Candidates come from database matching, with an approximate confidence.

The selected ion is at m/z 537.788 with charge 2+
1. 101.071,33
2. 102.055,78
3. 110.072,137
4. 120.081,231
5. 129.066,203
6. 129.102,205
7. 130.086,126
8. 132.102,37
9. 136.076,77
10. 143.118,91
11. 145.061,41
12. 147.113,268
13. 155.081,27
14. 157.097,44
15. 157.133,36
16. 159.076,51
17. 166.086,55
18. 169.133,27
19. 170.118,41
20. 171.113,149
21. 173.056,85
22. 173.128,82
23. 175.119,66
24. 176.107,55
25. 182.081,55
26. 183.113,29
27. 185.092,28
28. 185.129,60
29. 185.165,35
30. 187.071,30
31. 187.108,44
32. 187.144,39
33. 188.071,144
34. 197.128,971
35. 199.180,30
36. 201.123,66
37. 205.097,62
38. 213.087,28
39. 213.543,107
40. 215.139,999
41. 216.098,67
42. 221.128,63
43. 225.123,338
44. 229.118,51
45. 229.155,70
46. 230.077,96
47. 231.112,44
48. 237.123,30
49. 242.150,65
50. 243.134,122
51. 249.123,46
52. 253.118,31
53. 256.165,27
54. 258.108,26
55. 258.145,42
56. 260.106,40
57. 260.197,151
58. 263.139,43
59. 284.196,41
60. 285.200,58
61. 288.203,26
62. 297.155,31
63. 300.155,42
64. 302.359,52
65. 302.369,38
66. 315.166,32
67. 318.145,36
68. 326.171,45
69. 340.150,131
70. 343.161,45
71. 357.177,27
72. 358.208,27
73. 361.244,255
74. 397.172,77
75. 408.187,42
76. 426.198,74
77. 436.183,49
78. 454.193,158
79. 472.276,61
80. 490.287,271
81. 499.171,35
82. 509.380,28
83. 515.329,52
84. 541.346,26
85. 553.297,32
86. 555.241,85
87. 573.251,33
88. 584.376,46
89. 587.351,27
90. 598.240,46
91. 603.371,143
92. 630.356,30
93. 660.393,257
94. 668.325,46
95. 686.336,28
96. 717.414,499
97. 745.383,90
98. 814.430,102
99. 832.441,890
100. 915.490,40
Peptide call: EIDGGLETLK [0.99]
Elemental formula: C46H79N11O18
Theoretical neutral mass: 1073.5605 Da
Stretches of unproven order: E1-I2
Fragment annotation:
- a2, 215.139
- y8, 832.441
- y7, 717.414
- b2-H2O, 225.123
- y4, 490.287
- y1, 147.113
- y6, 660.393
- y3, 361.244
- y1-H2O, 129.102
- b5-H2O, 454.193
- y2, 260.197
- GL internal, 171.113
- y5, 603.371
- b3-H2O, 340.150
- y1-NH3, 130.086
- b2, 243.134
- y8-H2O, 814.430
- DGG internal, 230.077
- GL-CO internal, 143.118
- DG internal, 173.056
- a1, 102.055
- b4-H2O, 397.172
- ID-CO internal, 201.123
- y4-H2O, 472.276
- ID internal, 229.118
- IDGG internal, 343.161
- GLE internal, 300.155
- DG-CO internal, 145.061
- GGLE internal, 357.177

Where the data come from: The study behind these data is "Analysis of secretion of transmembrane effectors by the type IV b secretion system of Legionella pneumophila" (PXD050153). The biological material was derived from Legionella pneumophila. Protease for the digest: trypsin. Instrument used: Q Exactive. Fragmentation used: HCD.